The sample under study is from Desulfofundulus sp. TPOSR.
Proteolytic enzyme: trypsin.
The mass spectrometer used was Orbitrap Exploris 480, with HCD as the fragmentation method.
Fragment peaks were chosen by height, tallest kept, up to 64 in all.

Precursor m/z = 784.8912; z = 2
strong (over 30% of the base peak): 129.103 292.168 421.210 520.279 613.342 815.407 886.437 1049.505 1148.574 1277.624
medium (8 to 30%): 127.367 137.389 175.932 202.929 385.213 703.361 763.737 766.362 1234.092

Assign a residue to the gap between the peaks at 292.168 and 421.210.
A difference of 129.042 is observed; it matches glutamate (E), residue mass 129.043.

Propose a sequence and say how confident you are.
YKEVYASDPAAAAGR - high, 99%

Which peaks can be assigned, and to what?
613.342 = y7, 815.407 = y9, 886.437 = y10, 1049.505 = y11, 1148.574 = y12, 1277.624 = y13, 703.361 = y14^2, 292.168 = b2, 421.210 = b3, 520.279 = b4

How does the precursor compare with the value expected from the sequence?
The calculated value is m/z 784.8888, and the resulting error is +3.0 ppm.

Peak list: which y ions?
y7, y9, y10, y11, y12, y13 and y14.

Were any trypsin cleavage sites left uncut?
missed=1; after K2.

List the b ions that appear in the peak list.
b2, b3 and b4.